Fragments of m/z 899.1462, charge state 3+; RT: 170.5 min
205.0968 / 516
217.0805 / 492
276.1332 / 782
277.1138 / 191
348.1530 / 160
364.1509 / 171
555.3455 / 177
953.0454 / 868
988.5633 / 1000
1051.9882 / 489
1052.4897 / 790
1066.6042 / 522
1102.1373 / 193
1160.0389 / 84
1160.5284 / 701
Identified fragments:
988.5633,y20++
953.0454,y19++
1066.6042,y22++
217.0805,b2
1102.1373,y23++
555.3455,y6
364.1509,b3
348.1530,int(FEA)
Suggested sequence: SEFEAGVAPESAATLRPDLAKPIVVGA
P(correct): 0.90
Modified residues: none; Molecular formula: C120H195N31O39; Monoisotopic mass: 2694.4228 Da; Error: -2.3 ppm; Matched intensity: 50%; Bonds covered: 7 of 26; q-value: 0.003; Protein match: NADH-quinone oxidoreductase subunit F (nuoF, Q88FH3); Organism: Pseudomonas putida; Stretches of unproven order: S1-E2, G6-V7, P9-K21, P22-A27

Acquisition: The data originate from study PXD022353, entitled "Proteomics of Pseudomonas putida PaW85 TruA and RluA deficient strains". The sample was taken from Pseudomonas putida KT2440. The sample: strain: PaW85 (KT2440 isogenic); material: whole cells; genotype: rluA deletion; medium: M9 glucose + casamino acids; time: mid-log phase. Proteins were subjected to digestion with trypsin. Mass spectrometer used: LTQ Orbitrap XL.